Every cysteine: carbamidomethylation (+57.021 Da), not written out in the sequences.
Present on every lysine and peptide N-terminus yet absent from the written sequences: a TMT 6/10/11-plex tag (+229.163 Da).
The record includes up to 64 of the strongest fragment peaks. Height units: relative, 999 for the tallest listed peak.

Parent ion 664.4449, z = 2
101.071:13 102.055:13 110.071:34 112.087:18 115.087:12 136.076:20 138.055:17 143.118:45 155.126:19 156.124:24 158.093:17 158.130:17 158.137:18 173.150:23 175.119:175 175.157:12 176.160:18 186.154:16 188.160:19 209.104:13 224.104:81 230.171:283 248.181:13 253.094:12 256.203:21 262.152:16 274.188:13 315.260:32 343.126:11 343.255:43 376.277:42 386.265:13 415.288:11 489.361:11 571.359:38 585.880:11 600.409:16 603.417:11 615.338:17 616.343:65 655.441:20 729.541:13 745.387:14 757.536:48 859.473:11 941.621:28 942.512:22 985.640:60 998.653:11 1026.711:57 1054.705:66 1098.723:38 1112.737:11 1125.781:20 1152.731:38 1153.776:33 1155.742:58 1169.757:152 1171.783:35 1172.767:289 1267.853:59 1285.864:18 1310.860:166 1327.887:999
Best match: LGKPSLVR
Reliability: 98%
Runners-up: n/a
Theoretical neutral mass: 1326.8753 Da; Explained intensity: 55%; Residues whose order the peaks leave open: G2-K3, P4-S5
Interpreted peaks:
ion	m/z
imm. R-NH3	112.09
y1-NH3+	158.09
y1+	175.12
tag ion	230.17
y2+	274.19
a1+	315.26
b1+	343.26
y5+	571.36
p-H2O++	655.44
a3+	729.54
b3+	757.54
b5+	941.62
y7+	985.64
a6+	1026.71
b6+	1054.71
a7+	1125.78
b7+	1153.78
p+	1327.89

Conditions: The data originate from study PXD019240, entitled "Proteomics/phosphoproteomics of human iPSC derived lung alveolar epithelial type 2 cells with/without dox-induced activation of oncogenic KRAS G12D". Taxonomy: Homo sapiens. Sample conditions: strain: iPSC line with NKX2-1 GFP and SFTPC tdTomato reporters; material: iPSC-derived alveolar epithelial type 2 cells; genotype: doxycycline-inducible KRAS G12D in AAVS1; extract: whole proteome; tmt mix: doxycycline vs vehicle. The protease used was trypsin. For these measurements the instrument was Q Exactive HF-X. Note that fragments of known charge are reported as if singly charged.